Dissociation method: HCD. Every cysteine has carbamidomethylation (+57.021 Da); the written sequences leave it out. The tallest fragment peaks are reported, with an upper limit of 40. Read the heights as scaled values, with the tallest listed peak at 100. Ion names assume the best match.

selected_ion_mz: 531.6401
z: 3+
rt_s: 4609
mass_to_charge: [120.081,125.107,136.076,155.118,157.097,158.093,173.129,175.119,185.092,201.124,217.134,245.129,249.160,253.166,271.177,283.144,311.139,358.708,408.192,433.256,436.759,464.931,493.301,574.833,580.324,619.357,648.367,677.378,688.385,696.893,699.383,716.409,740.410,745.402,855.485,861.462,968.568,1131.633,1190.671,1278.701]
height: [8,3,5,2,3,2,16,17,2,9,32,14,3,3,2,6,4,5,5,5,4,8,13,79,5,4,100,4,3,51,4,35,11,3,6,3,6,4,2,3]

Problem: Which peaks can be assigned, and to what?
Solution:
ion	m/z
imm F	120.081
imm Y	136.076
internal SP-28	157.097
y1-17	158.093
a2	173.129
y1	175.119
internal SP	185.092
b2	201.124
internal PF-28	217.134
internal PF	245.129
y2-17	271.177
internal FY-28	283.144
internal FY	311.139
y6^2	358.708
internal PFY	408.192
internal YLR	433.256
y7^2	436.759
y11^3	464.931
y8^2	493.301
y9^2	574.833
internal FYLR	580.324
y5	619.357
y10^2	648.367
internal PFYLR	677.378
y11-17^2	688.385
y11^2	696.893
y6-17	699.383
y6	716.409
y12^2	740.410
y7-17	855.485
y8-17	968.568
y9-17	1131.633
y10-17	1278.701

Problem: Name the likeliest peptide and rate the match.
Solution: {"LSPFYLRPPSFLR": "99%"}